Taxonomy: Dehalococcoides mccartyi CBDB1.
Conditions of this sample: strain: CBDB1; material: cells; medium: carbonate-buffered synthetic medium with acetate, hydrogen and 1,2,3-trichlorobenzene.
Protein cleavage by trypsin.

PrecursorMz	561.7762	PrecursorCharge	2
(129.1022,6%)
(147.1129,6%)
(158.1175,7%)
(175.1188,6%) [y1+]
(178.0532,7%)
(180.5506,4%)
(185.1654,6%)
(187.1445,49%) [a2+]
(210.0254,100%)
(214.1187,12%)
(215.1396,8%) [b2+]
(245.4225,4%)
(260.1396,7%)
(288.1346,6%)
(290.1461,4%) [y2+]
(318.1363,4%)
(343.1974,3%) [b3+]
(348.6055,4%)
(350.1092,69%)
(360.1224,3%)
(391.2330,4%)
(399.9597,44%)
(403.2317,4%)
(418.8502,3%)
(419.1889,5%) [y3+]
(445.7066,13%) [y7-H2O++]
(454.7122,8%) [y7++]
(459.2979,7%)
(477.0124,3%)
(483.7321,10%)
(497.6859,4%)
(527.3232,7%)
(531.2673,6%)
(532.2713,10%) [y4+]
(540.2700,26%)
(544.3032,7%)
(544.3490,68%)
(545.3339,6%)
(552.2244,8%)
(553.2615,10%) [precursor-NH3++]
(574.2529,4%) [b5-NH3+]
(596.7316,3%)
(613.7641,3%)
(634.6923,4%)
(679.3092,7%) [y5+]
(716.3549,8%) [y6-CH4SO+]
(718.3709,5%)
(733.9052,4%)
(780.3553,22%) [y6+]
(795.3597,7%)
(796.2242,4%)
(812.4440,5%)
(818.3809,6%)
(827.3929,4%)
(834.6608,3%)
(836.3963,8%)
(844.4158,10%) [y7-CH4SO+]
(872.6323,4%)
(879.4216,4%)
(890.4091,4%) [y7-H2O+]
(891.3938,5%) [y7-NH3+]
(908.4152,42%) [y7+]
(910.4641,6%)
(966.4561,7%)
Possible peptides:
1) TIQTM[+15.9949]IEDR (possible)
2) TIQTM[+15.9949]LEDR (possible)
The sequence fits with Ile and with Leu.